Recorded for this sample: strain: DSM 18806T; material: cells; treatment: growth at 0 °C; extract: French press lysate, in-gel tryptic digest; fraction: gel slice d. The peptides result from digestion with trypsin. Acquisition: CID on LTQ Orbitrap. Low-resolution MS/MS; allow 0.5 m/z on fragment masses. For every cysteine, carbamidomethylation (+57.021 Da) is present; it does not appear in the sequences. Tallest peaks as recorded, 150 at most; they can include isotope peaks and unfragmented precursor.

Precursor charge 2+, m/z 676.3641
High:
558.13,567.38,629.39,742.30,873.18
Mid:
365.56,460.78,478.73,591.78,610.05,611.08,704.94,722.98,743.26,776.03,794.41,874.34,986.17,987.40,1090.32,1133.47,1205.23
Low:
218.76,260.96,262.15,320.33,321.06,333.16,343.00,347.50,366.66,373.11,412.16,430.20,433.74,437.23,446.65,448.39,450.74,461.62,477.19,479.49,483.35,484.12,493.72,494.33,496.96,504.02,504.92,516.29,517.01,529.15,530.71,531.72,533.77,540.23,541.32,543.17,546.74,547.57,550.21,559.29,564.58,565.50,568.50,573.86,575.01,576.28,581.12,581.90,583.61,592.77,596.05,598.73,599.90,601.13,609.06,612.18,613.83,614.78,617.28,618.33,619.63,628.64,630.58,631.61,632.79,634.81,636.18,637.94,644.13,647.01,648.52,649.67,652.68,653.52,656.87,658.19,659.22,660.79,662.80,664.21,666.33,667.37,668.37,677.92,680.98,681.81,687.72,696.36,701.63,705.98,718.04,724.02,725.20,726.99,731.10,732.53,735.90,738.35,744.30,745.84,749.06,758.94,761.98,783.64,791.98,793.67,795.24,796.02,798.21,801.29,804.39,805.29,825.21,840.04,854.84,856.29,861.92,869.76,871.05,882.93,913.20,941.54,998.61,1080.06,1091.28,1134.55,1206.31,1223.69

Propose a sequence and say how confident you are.
SMFLMLAPKADK
Match confidence: almost certain, 99%

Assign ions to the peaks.
- 558.13: y5
- 629.39: y6
- 742.30: y7
- 873.18: y8
- 986.17: y9
- 1133.47: y10
- 567.38: y10²⁺
- 218.76: b2
- 610.05: b5
- 722.98: b6
- 794.41: b7
- 1090.32: b10
- 1205.23: b11
- 704.94: b6-H2O
- 776.03: b7-H2O
- 460.78: y4 or b4-H2O
- 559.29: y5 iso1
- 630.58: y6 iso1
- 705.98: b6-H2O iso1
- 724.02: b6 iso1
- 743.26: y7 iso1
- 795.24: b7 iso1
- 874.34: y8 iso1
- 1091.28: b10 iso1
- 1134.55: y10 iso1
- 1206.31: b11 iso1